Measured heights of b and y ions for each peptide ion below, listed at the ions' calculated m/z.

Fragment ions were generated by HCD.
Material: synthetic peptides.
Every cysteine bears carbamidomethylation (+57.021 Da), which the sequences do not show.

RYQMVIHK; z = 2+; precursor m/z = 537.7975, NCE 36
147.1128 : 23.3 (y1)
284.1717 : 37.2 (y2)
320.1717 : 0.9 (b2)
339.6732 : 3.3 (b5++)
397.2558 : 5.3 (y3)
448.2303 : 10.5 (b3)
464.7447 : 4.3 (b7++)
579.2708 : 31.7 (b4)
678.3392 : 69.4 (b5)
791.4233 : 100.0 (b6)
928.4822 : 15.0 (b7)

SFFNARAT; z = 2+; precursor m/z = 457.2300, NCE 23
120.0655 : 1.8 (y1)
191.1026 : 1.1 (y2)
235.1077 : 33.3 (b2)
266.6455 : 0.1 (y5++)
340.1797 : 13.5 (y6++)
347.2037 : 3.6 (y3)
362.1823 : 0.3 (b6++)
382.1761 : 3.1 (b3)
397.7008 : 0.4 (b7++)
413.7140 : 3.9 (y7++)
418.2408 : 11.8 (y4)
496.2191 : 0.5 (b4)
532.2838 : 35.6 (y5)
567.2562 : 0.6 (b5)
679.3522 : 100.0 (y6)
723.3573 : 1.5 (b6)
794.3944 : 1.3 (b7)
826.4206 : 0.9 (y7)

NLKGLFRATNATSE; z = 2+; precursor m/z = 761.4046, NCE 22
148.0604 : 6.7 (y1)
228.1343 : 25.9 (b2)
235.0925 : 15.1 (y2)
336.1401 : 11.1 (y3)
356.2292 : 12.3 (b3)
407.1772 : 5.8 (y4)
413.2507 : 7.7 (b4)
521.2202 : 7.2 (y5)
526.3348 : 14.2 (b5)
558.3196 : 11.9 (b10++)
593.8382 : 39.6 (b11++)
622.2679 : 3.7 (y6)
644.3621 : 99.2 (b12++)
647.8411 : 100.0 (y12++)
673.4032 : 6.0 (b6)
687.8781 : 63.4 (b13++)
693.3050 : 2.9 (y7)
704.3832 : 13.1 (y13++)
829.5043 : 6.1 (b7)
849.4061 : 9.2 (y8)
900.5414 : 5.0 (b8)
996.4745 : 15.9 (y9)
1001.5891 : 9.5 (b9)
1109.5586 : 5.6 (y10)
1115.6320 : 5.1 (b10)
1166.5801 : 55.8 (y11)
1186.6691 : 7.4 (b11)
1287.7168 : 5.3 (b12)
1294.6750 : 13.1 (y12)

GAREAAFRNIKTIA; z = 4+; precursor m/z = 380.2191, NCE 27
129.0659 : 32.0 (b2)
203.1390 : 69.4 (y2)
207.6084 : 8.4 (b4++)
243.1270 : 16.9 (b5++)
285.1670 : 42.3 (b3)
304.1867 : 8.0 (y3)
408.2585 : 9.9 (y7++)
414.2096 : 56.3 (b4)
430.2303 : 9.6 (b8++)
432.2816 : 12.4 (y4)
439.2458 : 54.0 (b12+++)
463.9369 : 95.2 (y12+++)
476.9405 : 32.3 (b13+++)
481.7927 : 96.3 (y8++)
485.2467 : 53.2 (b5)
487.2518 : 30.6 (b9++)
487.6159 : 30.0 (y13+++)
517.3113 : 87.6 (y9++)
607.8412 : 100.0 (b11++)
658.3651 : 38.2 (b12++)

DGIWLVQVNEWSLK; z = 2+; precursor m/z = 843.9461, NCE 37
147.1128 : 24.5 (y1)
173.0557 : 6.9 (b2)
260.1969 : 18.3 (y2)
286.1397 : 88.5 (b3)
347.2289 : 52.4 (y3)
438.2347 : 1.3 (y7++)
472.2191 : 100.0 (b4)
533.3082 : 69.4 (y4)
585.3031 : 36.5 (b5)
662.3508 : 24.8 (y5)
684.3715 : 10.8 (b6)
776.3937 : 57.7 (y6)
812.4301 : 3.0 (b7)
875.4622 : 50.2 (y7)
1003.5208 : 54.5 (y8)
1102.5891 : 78.7 (y9)
1215.6732 : 33.0 (y10)
1401.7526 : 7.9 (y11)